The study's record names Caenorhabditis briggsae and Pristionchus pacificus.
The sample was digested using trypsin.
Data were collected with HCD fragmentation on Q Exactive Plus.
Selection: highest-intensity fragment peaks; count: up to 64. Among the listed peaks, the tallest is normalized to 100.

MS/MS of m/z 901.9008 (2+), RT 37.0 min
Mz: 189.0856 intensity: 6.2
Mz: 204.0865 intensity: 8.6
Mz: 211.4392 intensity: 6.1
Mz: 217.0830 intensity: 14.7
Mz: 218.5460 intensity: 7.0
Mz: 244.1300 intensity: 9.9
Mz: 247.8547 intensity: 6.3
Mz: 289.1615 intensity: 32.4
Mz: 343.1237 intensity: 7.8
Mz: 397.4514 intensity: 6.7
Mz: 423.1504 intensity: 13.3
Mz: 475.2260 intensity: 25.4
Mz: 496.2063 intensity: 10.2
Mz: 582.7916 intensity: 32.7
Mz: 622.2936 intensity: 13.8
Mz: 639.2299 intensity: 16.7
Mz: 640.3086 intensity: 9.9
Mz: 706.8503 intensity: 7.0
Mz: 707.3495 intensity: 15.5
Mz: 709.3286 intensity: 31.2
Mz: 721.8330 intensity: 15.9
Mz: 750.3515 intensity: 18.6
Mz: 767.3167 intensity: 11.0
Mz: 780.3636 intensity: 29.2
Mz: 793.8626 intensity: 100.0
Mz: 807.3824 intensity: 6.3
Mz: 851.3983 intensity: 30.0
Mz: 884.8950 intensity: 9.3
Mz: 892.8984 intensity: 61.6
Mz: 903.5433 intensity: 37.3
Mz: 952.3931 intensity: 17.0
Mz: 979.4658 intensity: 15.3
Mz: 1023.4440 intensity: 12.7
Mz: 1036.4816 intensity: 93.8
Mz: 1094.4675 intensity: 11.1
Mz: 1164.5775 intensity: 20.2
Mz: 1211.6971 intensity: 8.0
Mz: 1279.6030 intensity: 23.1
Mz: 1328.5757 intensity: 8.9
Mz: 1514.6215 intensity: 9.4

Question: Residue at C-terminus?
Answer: R (arginine).

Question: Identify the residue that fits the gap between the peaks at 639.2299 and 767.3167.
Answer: Delta = 128.0868; match: lysine (K) (residue mass 128.0950).

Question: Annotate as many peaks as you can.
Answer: 289.1615 [y3 +GGR] | 475.2260 [y5 +GE] | 622.2936 [y6 +F] | 709.3286 [y7 +S] | 780.3636 [y8 +A] | 851.3983 [y9 +A] | 979.4658 [y10 +Q] | 1036.4816 [y11 +G] | 1164.5775 [y12 +K] | 582.7916 [y12^2+] | 1279.6030 [y13 +D] | 640.3086 [y13^2+] | 721.8330 [y14^2+ +Y] | 750.3515 [y15^2+ +G] | 793.8626 [y16^2+ +S] | 217.0830 [b2 +SE] | 639.2299 [b6] | 767.3167 [b7 +K] | 952.3931 [b9 +GQ] | 1023.4440 [b10 +A] | 1094.4675 [b11 +A] | 1328.5757 [b13 +SF] | 1514.6215 [b15 +GE] | 343.1237 [b4-18] | 189.0856 [a2] | 892.8984 [precursor-18^2+] | 244.1300 [internal DK] | 423.1504 [internal SGYD]

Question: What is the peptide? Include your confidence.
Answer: SESGYDKGQAASFGEGGR - firm

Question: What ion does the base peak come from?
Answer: The ion y16^2+ gives the peak at m/z 793.8626; it corresponds to the last 16 residues (SGYDKGQAASFGEGGR), charge 2+.

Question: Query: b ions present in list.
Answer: b2, b6, b7, b9, b10, b11, b13 and b15.

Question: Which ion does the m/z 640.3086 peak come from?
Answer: Ion y13^2+ is the peak at m/z 640.3086: the last 13 residues (DKGQAASFGEGGR), charge 2+.

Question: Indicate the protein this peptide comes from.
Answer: Cle-1 (WBGene00096046, A0A2A6CIR4, Pristionchus pacificus), residues 789 to 806.